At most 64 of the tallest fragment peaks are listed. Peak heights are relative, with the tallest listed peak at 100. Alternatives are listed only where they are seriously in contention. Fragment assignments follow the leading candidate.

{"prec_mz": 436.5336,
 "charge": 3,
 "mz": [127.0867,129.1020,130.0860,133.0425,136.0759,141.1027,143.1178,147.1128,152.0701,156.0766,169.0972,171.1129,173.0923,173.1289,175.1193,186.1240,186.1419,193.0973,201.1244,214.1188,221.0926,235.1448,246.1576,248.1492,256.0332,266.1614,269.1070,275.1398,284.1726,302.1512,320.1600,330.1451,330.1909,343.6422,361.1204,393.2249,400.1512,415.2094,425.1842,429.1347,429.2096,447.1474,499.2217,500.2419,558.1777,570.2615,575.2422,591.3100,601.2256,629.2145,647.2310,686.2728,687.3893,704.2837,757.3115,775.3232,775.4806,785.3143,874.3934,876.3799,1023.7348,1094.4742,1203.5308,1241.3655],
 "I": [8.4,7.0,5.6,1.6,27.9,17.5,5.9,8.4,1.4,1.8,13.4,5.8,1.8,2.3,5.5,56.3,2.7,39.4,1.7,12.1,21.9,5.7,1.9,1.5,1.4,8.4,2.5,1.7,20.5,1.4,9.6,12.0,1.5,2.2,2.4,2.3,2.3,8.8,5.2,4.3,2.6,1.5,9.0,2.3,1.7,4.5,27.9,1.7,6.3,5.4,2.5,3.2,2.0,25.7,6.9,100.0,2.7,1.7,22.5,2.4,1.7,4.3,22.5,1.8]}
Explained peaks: 147.1128 y1, 284.1726 y2, 415.2094 y3, 575.2422 y4, 704.2837 y5, 775.3232 y6, 874.3934 y7, 1094.4742 y9, 214.1188 b2, 129.1020 y1-H2O, 130.0860 y1-NH3, 266.1614 y2-H2O, 686.2728 y5-H2O, 343.6422 y5-H2O^2, 757.3115 y6-H2O, 186.1240 a2, 143.1178 int(VA-CO), 171.1129 int(VA), 193.0973 int(GY-CO), 221.0926 int(GY), 269.1070 int(MH), 320.1600 int(VGY), 361.1204 int(AEC(cam)), 429.1347 int(C(cam)MH), 558.1777 int(EC(cam)MH), 133.0425 immonium C(cam), 136.0759 immonium Y
Best hit: NVGYVAEC(cam)MHK [99%]
Mods: carbamidomethylation on C8
Formula: C55H86N16O17S2
Calculated monoisotopic mass: 1306.5798 Da
Mass error: -0.7 ppm
Matched intensity: 73%
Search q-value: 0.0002
Species: Trichoplusia ni
Order not fixed by the main ion series: N1-V2, G3-Y4

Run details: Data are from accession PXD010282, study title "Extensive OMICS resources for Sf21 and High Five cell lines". Organisms in this study: Spodoptera frugiperda and Trichoplusia ni. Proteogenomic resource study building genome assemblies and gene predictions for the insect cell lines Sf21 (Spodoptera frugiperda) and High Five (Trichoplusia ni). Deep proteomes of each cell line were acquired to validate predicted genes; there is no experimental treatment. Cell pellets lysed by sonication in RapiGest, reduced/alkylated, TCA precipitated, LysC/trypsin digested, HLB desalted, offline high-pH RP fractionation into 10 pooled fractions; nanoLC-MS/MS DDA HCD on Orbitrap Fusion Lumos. Sample details: strain: High Five; material: cells; extract: tryptic peptides, high pH reversed-phase prefractionated; method: MaxQuant Andromeda peak list, HCD FTMS. Proteolysis: trypsin. Fragments with a clear isotope pattern were recalculated as singly charged ions.